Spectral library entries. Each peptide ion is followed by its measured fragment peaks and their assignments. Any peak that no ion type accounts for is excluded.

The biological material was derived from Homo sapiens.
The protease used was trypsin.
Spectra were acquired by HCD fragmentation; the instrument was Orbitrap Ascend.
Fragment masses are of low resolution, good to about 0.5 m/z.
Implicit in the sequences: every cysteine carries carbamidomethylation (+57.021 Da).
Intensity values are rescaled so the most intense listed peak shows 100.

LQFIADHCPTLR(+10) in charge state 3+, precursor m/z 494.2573
> 185.14 25 "y1"
> 225.10 22 "b2-NH3"
> 242.13 41 "b2"
> 389.35 8 "b3"
> 397.16 46 "y6 2+"
> 413.29 10 "b7 2+"
> 454.56 24 "y7 2+"
> 478.29 9 "y4-H2O"
> 490.23 68 "y8 2+"
> 496.36 100 "y4"
> 546.74 47 "y9 2+"
> 611.34 15 "y10-H2O 2+"
> 620.38 95 "y10 2+"
> 656.47 71 "y5"
> 684.39 10 "y11 2+"
> 793.49 70 "y6"
> 908.42 40 "y7"
> 961.53 11 "y8-H2O"
> 979.54 85 "y8"
> 1092.59 12 "y9"
Match confidence: 0.99

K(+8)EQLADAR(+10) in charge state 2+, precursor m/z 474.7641
> 248.17 19 "b2-H2O"
> 256.16 92 "y2"
> 371.25 15 "y3"
> 376.15 16 "b3-H2O"
> 394.39 15 "b3"
> 442.47 10 "y4"
> 465.69 27 "p-H2O 2+"
> 555.43 34 "y5"
> 665.51 21 "y6-H2O or a6"
> 683.39 58 "y6"
> 693.39 23 "b6"
> 812.54 100 "y7"
Match confidence: 0.99

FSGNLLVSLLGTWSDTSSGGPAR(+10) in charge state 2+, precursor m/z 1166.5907
> 406.18 18 "b4"
> 566.26 17 "y11 2+"
> 615.22 16 "b6-NH3"
> 632.34 25 "b6"
> 641.23 18 "y7"
> 742.42 28 "y8"
> 944.50 36 "y10"
> 1130.48 38 "y11"
> 1231.35 29 "y12"
> 1288.54 89 "y13"
> 1289.53 19 "y13 M+1"
> 1401.71 65 "y14"
> 1514.69 27 "y15"
> 1601.79 100 "y16"
> 1700.85 59 "y17"
> 1813.84 21 "y18"
Match confidence: 0.99

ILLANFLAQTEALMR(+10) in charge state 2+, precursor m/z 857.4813
> 185.12 12 "y1"
> 199.13 35 "a2"
> 227.14 44 "b2"
> 298.21 8 "y2-H2O"
> 299.14 9 "y2-NH3"
> 316.14 7 "y2"
> 340.24 18 "b3"
> 412.29 6 "y3-NH3"
> 429.21 13 "y3"
> 500.33 17 "y4"
> 508.33 12 "b5-NH3"
> 629.38 11 "y5"
> 655.44 9 "b6-NH3"
> 672.51 9 "b6"
> 730.41 25 "y6"
> 840.53 6 "y7-H2O"
> 911.50 5 "y8-H2O"
> 929.57 100 "y8"
> 1042.66 86 "y9"
> 1189.67 45 "y10"
> 1286.67 6 "y11-NH3"
> 1303.68 60 "y11"
> 1357.73 4 "y12-NH3"
> 1374.77 51 "y12"
> 1487.77 29 "y13"
Match confidence: 0.99